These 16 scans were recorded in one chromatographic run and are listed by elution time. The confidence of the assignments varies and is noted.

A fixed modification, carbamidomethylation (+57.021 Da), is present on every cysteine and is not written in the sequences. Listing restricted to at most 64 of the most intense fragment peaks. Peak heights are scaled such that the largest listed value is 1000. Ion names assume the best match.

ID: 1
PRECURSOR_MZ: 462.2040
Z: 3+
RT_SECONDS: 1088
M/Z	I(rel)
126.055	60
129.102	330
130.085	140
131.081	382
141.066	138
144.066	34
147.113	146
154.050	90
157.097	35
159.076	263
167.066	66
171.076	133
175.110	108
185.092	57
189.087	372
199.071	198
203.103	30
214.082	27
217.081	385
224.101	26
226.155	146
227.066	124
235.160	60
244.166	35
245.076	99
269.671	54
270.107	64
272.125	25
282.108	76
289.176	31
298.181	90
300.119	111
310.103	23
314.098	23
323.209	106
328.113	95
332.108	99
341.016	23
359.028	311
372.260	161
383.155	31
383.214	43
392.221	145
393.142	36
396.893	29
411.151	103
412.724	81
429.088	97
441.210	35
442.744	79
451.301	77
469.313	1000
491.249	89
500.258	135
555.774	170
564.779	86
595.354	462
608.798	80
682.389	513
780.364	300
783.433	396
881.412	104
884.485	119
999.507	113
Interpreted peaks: y1 at 147.113; y3 at 372.260; y4 at 469.313; y4^2 at 235.160; y7 at 780.364; y8 at 881.412; y8^2 at 441.210; b2 at 159.076; y1-H2O at 129.102; y1-NH3 at 130.085; y4-H2O at 451.301; y5-H3PO4^2 at 269.671; y6-H3PO4 at 595.354; y6-H3PO4^2 at 298.181; y7-H3PO4 at 682.389; y8-H3PO4 at 783.433; y8-H3PO4^2 at 392.221; y9-H3PO4 at 884.485; y9-H3PO4^2 at 442.744; y10-H3PO4 at 999.507; y10-H3PO4^2 at 500.258; y11-H3PO4^2 at 564.779; b2-H2O at 141.066; b3-H2O at 270.107; a2 at 131.081; int. TS-H2O at 171.076; int. TT-H2O at 185.092; int. TS at 189.087; int. SE-H2O at 199.071; int. TT at 203.103; int. SE at 217.081; int. PK at 226.155; int. ED-H2O at 227.066; int. ED at 245.076; int. SED-H2O at 314.098; int. PPK at 323.209; int. SED at 332.108
ID: ASEDTTSGS[+79.9663]PPKK
Conf.: 99%
Bond coverage: 6 of 12
Precursor neutral mass: 1383.590 Da

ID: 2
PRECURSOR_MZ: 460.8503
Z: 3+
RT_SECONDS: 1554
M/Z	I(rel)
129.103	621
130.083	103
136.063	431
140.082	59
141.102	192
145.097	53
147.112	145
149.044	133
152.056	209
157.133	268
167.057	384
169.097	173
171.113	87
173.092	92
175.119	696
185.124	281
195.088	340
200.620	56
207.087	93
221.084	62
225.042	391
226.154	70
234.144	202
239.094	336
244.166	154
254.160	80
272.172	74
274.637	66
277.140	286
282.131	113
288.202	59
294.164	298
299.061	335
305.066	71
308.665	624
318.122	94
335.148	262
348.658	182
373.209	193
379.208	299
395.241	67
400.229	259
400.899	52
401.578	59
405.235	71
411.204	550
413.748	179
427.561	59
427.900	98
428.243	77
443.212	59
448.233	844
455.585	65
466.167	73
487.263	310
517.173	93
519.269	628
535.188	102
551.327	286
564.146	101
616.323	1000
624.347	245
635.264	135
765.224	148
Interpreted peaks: y1 at 175.119; y2 at 335.148; y3 at 448.233; y4 at 519.269; y5 at 616.323; y5^2 at 308.665; b2 at 195.088; b5 at 564.146; b7 at 765.224; y2-NH3 at 318.122; b5-H3PO4 at 466.167
ID: GHS[+79.9663]SDSNPAICR
Conf.: 55%
Other candidates: GHSS[+79.9663]DSNPAICR (35%); GHSSDS[+79.9663]NPAICR (5%)
Localization is not certain.
Precursor neutral mass: 1379.529 Da

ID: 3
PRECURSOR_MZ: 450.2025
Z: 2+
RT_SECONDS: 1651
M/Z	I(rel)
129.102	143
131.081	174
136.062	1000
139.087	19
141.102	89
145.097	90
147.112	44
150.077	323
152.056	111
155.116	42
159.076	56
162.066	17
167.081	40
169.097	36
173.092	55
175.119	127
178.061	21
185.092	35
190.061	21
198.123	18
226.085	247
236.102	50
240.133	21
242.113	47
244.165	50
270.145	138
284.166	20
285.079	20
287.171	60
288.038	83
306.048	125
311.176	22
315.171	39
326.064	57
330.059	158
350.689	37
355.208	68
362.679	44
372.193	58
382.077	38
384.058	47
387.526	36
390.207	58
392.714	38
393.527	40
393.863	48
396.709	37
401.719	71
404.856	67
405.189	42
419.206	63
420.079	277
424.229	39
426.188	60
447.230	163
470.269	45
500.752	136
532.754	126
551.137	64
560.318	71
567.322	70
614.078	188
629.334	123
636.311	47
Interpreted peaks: y1 at 175.119; y4 at 390.207; y5 at 447.230; y6 at 560.318; b2 at 173.092; y4-H2O at 372.193; y7-H3PO4 at 629.334; y7-H3PO4^2 at 315.171; y8-H3PO4^2 at 350.689; b3-H3PO4 at 242.113; a2 at 145.097
ID: TAS[+79.9663]LGTGGR
Conf.: 90%
Bond coverage: 5 of 8
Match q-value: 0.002
Precursor neutral mass: 898.390 Da

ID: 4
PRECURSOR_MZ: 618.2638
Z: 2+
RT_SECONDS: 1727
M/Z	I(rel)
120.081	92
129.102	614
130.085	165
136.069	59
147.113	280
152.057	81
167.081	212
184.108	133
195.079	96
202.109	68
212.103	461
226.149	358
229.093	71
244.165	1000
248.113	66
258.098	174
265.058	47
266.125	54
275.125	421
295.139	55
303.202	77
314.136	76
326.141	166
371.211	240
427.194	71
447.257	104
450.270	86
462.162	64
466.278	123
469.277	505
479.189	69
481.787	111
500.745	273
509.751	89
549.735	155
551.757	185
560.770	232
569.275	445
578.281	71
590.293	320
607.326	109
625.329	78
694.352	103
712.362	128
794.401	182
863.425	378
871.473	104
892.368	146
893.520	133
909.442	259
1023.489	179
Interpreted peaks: y1 at 147.113; y3 at 303.202; y4 at 450.270; y7 at 794.401; y9^2 at 549.735; b2 at 275.125; y1-H2O at 129.102; y1-NH3 at 130.085; y8-H3PO4 at 863.425; y9-H3PO4^2 at 500.745; b8-H3PO4 at 892.368; p-H3PO4^2 at 569.275; imm. F at 120.081
ID: HHS[+79.9663]ETNFGVK
Conf.: 95%
Bond coverage: 6 of 9
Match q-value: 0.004
Precursor neutral mass: 1234.513 Da

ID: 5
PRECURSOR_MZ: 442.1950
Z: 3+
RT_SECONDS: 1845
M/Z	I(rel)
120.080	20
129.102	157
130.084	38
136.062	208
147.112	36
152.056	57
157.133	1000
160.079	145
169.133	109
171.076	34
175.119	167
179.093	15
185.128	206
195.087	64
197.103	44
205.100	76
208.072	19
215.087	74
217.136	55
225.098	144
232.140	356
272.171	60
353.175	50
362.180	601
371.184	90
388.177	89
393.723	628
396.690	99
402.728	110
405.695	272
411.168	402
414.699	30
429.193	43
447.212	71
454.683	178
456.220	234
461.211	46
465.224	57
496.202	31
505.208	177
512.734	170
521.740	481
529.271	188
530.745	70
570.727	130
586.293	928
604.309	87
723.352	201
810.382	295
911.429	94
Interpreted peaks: y1 at 175.119; y2 at 232.140; y7^2 at 411.168; y8^2 at 454.683; y9^2 at 505.208; y10^2 at 570.727; b2 at 185.128; y5-H3PO4 at 529.271; y6-H3PO4 at 586.293; y7-H3PO4 at 723.352; y7-H3PO4^2 at 362.180; y8-H3PO4 at 810.382; y8-H3PO4^2 at 405.695; y9-H3PO4 at 911.429; y9-H3PO4^2 at 456.220; y9-H2O^2 at 496.202; y10-H3PO4^2 at 521.740; a2 at 157.133; int. HG at 195.087; int. SH-CO at 197.103; int. SH at 225.098
ID: ALMTSHGS[+79.9663]VEGR
Conf.: 99%
Bond coverage: 6 of 11
Precursor neutral mass: 1323.563 Da

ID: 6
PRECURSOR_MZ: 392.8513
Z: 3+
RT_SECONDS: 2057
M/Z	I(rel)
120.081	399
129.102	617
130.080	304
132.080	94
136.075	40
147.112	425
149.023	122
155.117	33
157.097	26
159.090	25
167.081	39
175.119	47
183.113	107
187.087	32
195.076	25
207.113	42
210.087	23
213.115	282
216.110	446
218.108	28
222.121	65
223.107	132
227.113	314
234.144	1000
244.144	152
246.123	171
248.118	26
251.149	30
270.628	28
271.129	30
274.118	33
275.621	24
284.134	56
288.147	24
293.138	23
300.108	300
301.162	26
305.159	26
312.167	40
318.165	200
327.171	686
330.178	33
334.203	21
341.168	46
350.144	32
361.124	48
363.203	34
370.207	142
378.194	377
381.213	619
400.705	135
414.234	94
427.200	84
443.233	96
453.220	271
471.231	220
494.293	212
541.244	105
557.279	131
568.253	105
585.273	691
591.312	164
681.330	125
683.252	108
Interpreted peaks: y1 at 147.112; y2 at 234.144; y3 at 381.213; y4 at 494.293; b2 at 244.144; b3 at 301.162; b6 at 683.252; y1-H2O at 129.102; y3-H2O at 363.203; y5-NH3 at 591.312; b2-NH3 at 227.113; b3-NH3 at 284.134; b5-H3PO4 at 471.231; b6-H3PO4 at 585.273; b6-H3PO4^2 at 293.138; imm. F at 120.081
ID: SRGS[+79.9663]TNLFSK
Conf.: 85%
Other candidates: SRGST[+79.9663]NLFSK (10%)
Localization is not certain.
Bond coverage: 6 of 9
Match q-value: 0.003
Precursor neutral mass: 1175.532 Da

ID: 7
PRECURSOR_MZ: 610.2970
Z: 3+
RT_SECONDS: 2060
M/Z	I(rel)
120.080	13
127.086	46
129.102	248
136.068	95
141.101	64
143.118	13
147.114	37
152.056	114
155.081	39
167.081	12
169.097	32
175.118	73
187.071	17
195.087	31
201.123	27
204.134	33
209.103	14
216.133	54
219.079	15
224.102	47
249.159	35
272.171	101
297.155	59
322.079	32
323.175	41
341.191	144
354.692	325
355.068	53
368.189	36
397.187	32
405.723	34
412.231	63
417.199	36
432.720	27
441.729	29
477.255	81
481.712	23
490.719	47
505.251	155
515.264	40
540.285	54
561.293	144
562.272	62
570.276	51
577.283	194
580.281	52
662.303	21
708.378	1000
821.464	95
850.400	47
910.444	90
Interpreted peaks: y1 at 147.114; y2 at 204.134; y3 at 341.191; y4 at 412.231; y5 at 540.285; y7 at 708.378; y7^2 at 354.692; y8 at 821.464; b2 at 219.079; y1-H2O at 129.102; b6-H3PO4 at 570.276; b10-H3PO4 at 910.444; int. PG-CO at 127.086; int. PA-CO at 141.101; int. PG at 155.081; int. PA at 169.097; int. HG at 195.087; int. AH at 209.103; int. SK at 216.133; int. PAQ at 297.155; int. PGS[+79.9663] at 322.079; int. PAQA at 368.189; int. PAQAH at 505.251; int. PAQAHG at 562.272
ID: MSKPGS[+79.9663]PGSVIPAQAHGK
Conf.: 85%
Other candidates: MSKPGSPGS[+79.9663]VIPAQAHGK (15%)
Localization is not certain.
Bond coverage: 8 of 17
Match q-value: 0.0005
Precursor neutral mass: 1827.869 Da

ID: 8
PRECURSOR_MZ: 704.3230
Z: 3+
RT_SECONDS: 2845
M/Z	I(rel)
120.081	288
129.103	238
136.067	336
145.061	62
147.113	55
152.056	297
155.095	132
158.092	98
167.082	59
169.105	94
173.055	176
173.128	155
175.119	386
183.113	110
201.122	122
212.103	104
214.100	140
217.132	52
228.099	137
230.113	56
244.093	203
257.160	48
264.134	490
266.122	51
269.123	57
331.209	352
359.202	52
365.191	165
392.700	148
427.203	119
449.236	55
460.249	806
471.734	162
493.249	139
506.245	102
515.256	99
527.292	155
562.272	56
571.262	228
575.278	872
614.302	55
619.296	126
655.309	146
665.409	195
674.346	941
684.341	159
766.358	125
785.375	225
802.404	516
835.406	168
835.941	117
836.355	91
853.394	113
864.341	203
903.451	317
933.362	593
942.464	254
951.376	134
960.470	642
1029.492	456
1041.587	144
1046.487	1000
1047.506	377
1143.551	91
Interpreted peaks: y1 at 175.119; y3 at 331.209; y4 at 460.249; y5 at 575.278; y6 at 674.346; y7 at 802.404; y8 at 903.451; y9 at 960.470; y10 at 1047.506; b3 at 365.191; b4 at 493.249; b7 at 864.341; b8 at 951.376; y1-NH3 at 158.092; y2-NH3 at 257.160; y7-NH3 at 785.375; y7-H2O^2 at 392.700; y9-H2O at 942.464; y9-H2O^2 at 471.734; y10-H2O at 1029.492; y10-H2O^2 at 515.256; b5-H3PO4 at 562.272; b6-H3PO4 at 619.296; b7-H3PO4 at 766.358; b8-H3PO4 at 853.394; b8-H2O at 933.362; b8-H3PO4^2 at 427.203; int. SG at 145.061; int. SL-CO at 173.128; int. SL-H2O at 183.113; int. SL at 201.122; int. TQ-H2O at 212.103; int. TQ at 230.113; int. HQ at 266.122; imm. F at 120.081
ID: NLHQS[+79.9663]GFSLSGTQVDEGVR
Conf.: 99%
Bond coverage: 13 of 18
Precursor neutral mass: 2109.947 Da

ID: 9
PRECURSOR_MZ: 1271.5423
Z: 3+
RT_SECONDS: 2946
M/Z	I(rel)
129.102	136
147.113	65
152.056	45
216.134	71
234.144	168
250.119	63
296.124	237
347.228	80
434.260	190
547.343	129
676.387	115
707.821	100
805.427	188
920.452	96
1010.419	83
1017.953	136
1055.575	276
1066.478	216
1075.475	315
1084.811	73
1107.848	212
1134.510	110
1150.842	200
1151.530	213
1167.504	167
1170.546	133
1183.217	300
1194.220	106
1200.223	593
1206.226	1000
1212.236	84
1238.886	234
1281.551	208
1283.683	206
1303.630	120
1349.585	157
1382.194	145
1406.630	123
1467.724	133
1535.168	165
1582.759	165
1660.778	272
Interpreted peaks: y1 at 147.113; y2 at 234.144; y3 at 347.228; y4 at 434.260; y5 at 547.343; y6 at 676.387; y7 at 805.427; y9 at 1055.575; y11 at 1283.683; y1-H2O at 129.102; y2-H2O at 216.134; y13-H3PO4 at 1467.724; y14-H3PO4 at 1582.759; y16-H3PO4^2 at 920.452; y20-H3PO4^2 at 1170.546; b3-H3PO4 at 296.124; b9-H3PO4 at 1010.419; b13-H3PO4^2 at 707.821; b18-H3PO4^2 at 1017.953; b19-H3PO4^2 at 1075.475; p-H3PO4^3 at 1238.886
ID: S[+79.9663]PEGEQEDRPGLHAYEKEDS[+79.9663]DEVHLEELSLSK
Conf.: 99%
Bond coverage: 9 of 31
Precursor neutral mass: 3811.605 Da

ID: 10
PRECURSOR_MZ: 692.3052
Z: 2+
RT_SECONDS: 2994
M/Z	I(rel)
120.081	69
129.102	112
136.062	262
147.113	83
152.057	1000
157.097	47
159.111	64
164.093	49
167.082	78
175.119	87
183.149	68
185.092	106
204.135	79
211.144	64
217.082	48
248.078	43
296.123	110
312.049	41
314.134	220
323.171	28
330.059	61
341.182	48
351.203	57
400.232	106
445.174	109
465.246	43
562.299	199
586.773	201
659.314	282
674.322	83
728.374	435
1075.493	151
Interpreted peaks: y1 at 147.113; y2 at 204.135; y3 at 351.203; y4 at 465.246; y5 at 562.299; b2 at 211.144; y1-H2O at 129.102; y7-H3PO4 at 728.374; y10-H3PO4 at 1075.493; y11-H3PO4^2 at 586.773; a2 at 183.149; int. PSE-H2O at 296.123; int. PSE at 314.134; int. PSEM at 445.174; imm. F at 120.081
ID: IPSEMPS[+79.9663]PNFGK
Conf.: 99%
Bond coverage: 6 of 11
Precursor neutral mass: 1382.596 Da

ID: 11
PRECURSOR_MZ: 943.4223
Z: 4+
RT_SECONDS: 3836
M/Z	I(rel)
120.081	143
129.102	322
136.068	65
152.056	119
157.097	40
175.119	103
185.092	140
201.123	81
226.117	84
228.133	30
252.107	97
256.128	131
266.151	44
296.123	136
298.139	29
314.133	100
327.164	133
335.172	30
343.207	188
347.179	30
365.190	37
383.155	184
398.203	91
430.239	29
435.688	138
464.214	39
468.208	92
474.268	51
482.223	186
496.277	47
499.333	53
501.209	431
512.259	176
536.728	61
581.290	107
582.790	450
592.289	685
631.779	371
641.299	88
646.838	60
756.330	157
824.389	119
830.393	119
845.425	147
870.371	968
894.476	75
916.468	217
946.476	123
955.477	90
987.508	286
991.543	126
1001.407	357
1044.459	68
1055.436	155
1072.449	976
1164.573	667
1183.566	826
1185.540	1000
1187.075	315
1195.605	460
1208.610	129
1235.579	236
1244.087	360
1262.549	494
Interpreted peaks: y1 at 175.119; y3 at 343.207; y12 at 1262.549; y12^2 at 631.779; y13^3 at 464.214; b2 at 252.107; b3 at 365.190; b4 at 512.259; b5 at 641.299; b6 at 756.330; b7 at 870.371; b7^2 at 435.688; b8 at 1001.407; b8^2 at 501.209; b9 at 1072.449; b9^2 at 536.728; b10 at 1185.540; y12-H3PO4 at 1164.573; y12-H3PO4^2 at 582.790; y13-H3PO4^2 at 646.838; b3-H2O at 347.179; b9-NH3 at 1055.436; int. PS-CO at 157.097; int. PS at 185.092; int. SL at 201.123; int. NL at 228.133; int. PTG at 256.128; int. PSE-H2O at 296.123; int. PSE at 314.133; imm. F at 120.081
ID: HNLFEDNMALPSES[+79.9663]VSSLTDLKPPTGSNQAS[+79.9663]PAR
Conf.: 20%
Other candidates: HNLFEDNMALPS[+79.9663]ESVSSLTDLKPPTGSNQAS[+79.9663]PAR (15%); HNLFEDNMALPSESVSS[+79.9663]LTDLKPPTGSNQAS[+79.9663]PAR (15%); HNLFEDNMALPSESVS[+79.9663]SLTDLKPPTGSNQAS[+79.9663]PAR (10%)
Localization is not certain.
Precursor neutral mass: 3769.660 Da

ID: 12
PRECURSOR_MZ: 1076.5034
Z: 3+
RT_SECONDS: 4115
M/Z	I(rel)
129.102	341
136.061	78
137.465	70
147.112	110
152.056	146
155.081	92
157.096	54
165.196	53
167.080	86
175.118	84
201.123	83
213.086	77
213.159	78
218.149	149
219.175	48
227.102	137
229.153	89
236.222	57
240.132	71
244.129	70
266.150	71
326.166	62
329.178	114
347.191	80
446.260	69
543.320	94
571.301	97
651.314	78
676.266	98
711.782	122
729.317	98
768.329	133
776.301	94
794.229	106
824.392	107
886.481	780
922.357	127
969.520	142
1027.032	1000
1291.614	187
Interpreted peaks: y1 at 147.112; y2 at 218.149; y3 at 347.191; y4 at 446.260; y8 at 886.481; b8 at 922.357; b12^2 at 676.266; b13^2 at 711.782; b14^2 at 768.329; y1-H2O at 129.102; y2-NH3 at 201.123; y3-H2O at 329.178; y9-H3PO4 at 969.520; y11-NH3 at 1291.614; b7-NH3 at 776.301; b8-H3PO4 at 824.392; int. PG at 155.081; int. GV at 157.096; int. LV at 213.159; int. EP at 227.102; int. TAA at 244.129
ID: VDS[+79.9663]PGRTEPCTAALDLGVQLT[+79.9663]PETLVEAK
Conf.: 80%
Other candidates: VDSPGRT[+79.9663]EPCTAALDLGVQLT[+79.9663]PETLVEAK (5%)
Localization is not certain.
Precursor neutral mass: 3226.488 Da

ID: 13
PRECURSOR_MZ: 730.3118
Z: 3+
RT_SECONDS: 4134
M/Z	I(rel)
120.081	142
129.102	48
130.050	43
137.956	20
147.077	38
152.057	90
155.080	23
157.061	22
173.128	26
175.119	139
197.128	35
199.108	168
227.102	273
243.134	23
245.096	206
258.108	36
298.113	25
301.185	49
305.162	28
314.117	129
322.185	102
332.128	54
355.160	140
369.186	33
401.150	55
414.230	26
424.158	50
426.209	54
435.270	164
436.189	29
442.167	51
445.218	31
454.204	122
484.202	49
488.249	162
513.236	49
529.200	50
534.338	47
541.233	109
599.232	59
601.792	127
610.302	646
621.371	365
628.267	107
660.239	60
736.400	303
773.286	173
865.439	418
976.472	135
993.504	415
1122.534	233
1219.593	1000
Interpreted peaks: y1 at 175.119; y2 at 322.185; y3 at 435.270; y4 at 534.338; y5 at 621.371; y6 at 736.400; y7 at 865.439; y8 at 993.504; y9 at 1122.534; y10 at 1219.593; y10^2 at 610.302; b2 at 245.096; b3 at 332.128; y2-NH3 at 305.162; y8-NH3 at 976.472; y8-H2O^2 at 488.249; y10-NH3^2 at 601.792; b3-H2O at 314.117; b4-H2O at 401.150; b10-H3PO4 at 773.286; int. VP at 197.128; int. PE-CO at 199.108; int. PE at 227.102; int. EQ at 258.108; int. PEQ at 355.160; int. PEQE at 484.202; int. PEQED at 599.232; imm. F at 120.081
ID: [+42.0106]-AMSSGGS[+79.9663]GGGVPEQEDSVLFR
Conf.: 70%
Other candidates: [+42.0106]-AMSS[+79.9663]GGSGGGVPEQEDSVLFR (20%); [+42.0106]-AMS[+79.9663]SGGSGGGVPEQEDSVLFR (5%)
Localization is not certain.
Precursor neutral mass: 2187.914 Da

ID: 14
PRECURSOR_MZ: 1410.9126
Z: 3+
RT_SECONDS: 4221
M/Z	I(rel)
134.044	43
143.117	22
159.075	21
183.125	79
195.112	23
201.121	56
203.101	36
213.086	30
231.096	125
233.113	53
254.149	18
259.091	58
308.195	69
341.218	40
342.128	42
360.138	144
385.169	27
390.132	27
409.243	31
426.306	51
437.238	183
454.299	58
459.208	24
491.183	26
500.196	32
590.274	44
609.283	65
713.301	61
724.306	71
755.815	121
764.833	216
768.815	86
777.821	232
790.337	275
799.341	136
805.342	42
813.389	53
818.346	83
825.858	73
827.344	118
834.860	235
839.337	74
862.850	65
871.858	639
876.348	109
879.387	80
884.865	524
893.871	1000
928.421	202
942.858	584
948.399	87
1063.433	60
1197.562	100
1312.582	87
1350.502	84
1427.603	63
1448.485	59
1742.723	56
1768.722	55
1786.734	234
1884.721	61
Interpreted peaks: y1 at 134.044; y2 at 233.113; y12 at 1448.485; y16 at 1884.721; y16^2 at 942.858; b4 at 341.218; b5 at 454.299; b8 at 813.389; b9 at 928.421; b12 at 1197.562; b13 at 1312.582; b14 at 1427.603; y8-H3PO4 at 948.399; y9-H3PO4 at 1063.433; y12-H3PO4 at 1350.502; y16-H3PO4 at 1786.734; y16-H3PO4^2 at 893.871; a2 at 143.117; a5 at 426.306; int. PPL at 308.195; int. TEE-H2O at 342.128; int. TEE at 360.138; int. DPTA at 385.169; int. EEM at 390.132; int. PPLE at 437.238; int. VTEE at 459.208; int. PTADD at 500.196; int. PPLEGD at 609.283
ID: LGLGIDEDDPTADDTSAAVTEEMPPLEGDDDTS[+79.9663]RMEEVD
Conf.: 60%
Other candidates: LGLGIDEDDPTADDTSAAVTEEMPPLEGDDDT[+79.9663]SRMEEVD (25%)
Localization is not certain.
Precursor neutral mass: 4229.716 Da

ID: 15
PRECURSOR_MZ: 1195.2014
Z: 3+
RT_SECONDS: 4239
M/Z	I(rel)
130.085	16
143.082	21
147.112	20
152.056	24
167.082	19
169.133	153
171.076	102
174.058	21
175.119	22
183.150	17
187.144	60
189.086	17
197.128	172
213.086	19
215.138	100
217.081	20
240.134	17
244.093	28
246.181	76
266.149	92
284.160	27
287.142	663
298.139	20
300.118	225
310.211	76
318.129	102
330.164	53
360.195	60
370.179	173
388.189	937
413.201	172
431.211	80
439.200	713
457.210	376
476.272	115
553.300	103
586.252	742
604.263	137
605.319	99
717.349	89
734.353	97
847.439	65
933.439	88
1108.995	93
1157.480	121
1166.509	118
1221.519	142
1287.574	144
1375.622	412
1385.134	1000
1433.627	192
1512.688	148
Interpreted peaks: y1 at 147.112; y2 at 246.181; y4 at 476.272; y6 at 734.353; y7 at 847.439; b1 at 174.058; b2 at 287.142; b3 at 388.189; b5 at 604.263; b6 at 717.349; y1-NH3 at 130.085; y13-H3PO4 at 1375.622; y14-H3PO4 at 1512.688; y21-H3PO4^2 at 1108.995; y22-H3PO4^2 at 1166.509; y26-H3PO4^2 at 1385.134; b3-H2O at 370.179; b4-H2O at 457.210; b5-H2O at 586.252; a3 at 360.195; int. PV-CO at 169.133; int. TS-H2O at 171.076; int. IT-CO at 187.144; int. TS at 189.086; int. PV at 197.128; int. IT at 215.138; int. SE at 217.081; int. QD at 244.093; int. TSE-H2O at 300.118; int. LPV at 310.211; int. TSE at 318.129; int. SEL at 330.164; int. ITSE at 431.211; int. PVLQD at 553.300
ID: [+42.0106]-MITSELPVLQDSTNETTAHSDAGS[+79.9663]ELEETEVK
Conf.: 75%
Other candidates: [+42.0106]-MITSELPVLQDSTNETTAHS[+79.9663]DAGSELEETEVK (10%)
Localization is not certain.
Precursor neutral mass: 3582.582 Da

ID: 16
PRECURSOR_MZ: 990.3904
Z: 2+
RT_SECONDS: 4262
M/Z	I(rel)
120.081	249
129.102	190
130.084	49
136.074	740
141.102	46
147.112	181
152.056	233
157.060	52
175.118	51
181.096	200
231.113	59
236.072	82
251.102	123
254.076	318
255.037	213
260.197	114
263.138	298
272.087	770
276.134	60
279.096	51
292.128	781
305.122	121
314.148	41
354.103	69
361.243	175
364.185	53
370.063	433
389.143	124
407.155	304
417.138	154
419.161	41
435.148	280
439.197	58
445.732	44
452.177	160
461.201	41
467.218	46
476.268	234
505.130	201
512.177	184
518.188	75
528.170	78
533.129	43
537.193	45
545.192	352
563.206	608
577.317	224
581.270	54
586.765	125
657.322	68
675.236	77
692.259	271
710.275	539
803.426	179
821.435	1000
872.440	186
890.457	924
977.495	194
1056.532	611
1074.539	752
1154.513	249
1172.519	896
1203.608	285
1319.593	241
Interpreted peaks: y1 at 147.112; y2 at 260.197; y3 at 361.243; y4 at 476.268; y5 at 577.317; y7 at 821.435; y10 at 1172.519; y10^2 at 586.765; y11 at 1319.593; b2 at 255.037; b3 at 370.063; b4 at 533.129; y1-H2O at 129.102; y1-NH3 at 130.084; y7-H2O at 803.426; y8-H3PO4 at 890.457; y8-H3PO4^2 at 445.732; y9-H3PO4 at 977.495; y10-H3PO4 at 1074.539; y10-H2O at 1154.513; b2-H3PO4 at 157.060; b3-H3PO4 at 272.087; b4-H3PO4 at 435.148; b5-H3PO4 at 563.206; b6-H3PO4 at 710.275; a4 at 505.130; int. DY-CO at 251.102; int. QF at 276.134; int. DY at 279.096; int. YQ at 292.128; int. DYQ at 407.155; int. YQF at 439.197; int. PFTD at 461.201; imm. F at 120.081; imm. Y at 136.074
ID: SS[+79.9663]DYQFPSS[+79.9663]PFTDTLK
Conf.: 65%
Other candidates: S[+79.9663]SDYQFPSS[+79.9663]PFTDTLK (30%)
Localization is not certain.
Precursor neutral mass: 1978.766 Da

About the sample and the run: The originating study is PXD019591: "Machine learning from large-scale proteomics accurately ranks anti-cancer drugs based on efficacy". Organism(s): Homo sapiens. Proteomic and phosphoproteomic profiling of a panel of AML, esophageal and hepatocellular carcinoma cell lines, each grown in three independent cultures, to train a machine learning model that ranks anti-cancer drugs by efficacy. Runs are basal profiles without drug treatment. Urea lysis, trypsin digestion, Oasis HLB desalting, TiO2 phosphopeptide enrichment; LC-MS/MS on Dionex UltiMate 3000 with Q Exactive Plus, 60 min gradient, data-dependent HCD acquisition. Recorded for this sample: material: cancer cell line. The peptides come from proteins digested with trypsin. MS instrument: Q Exactive Plus.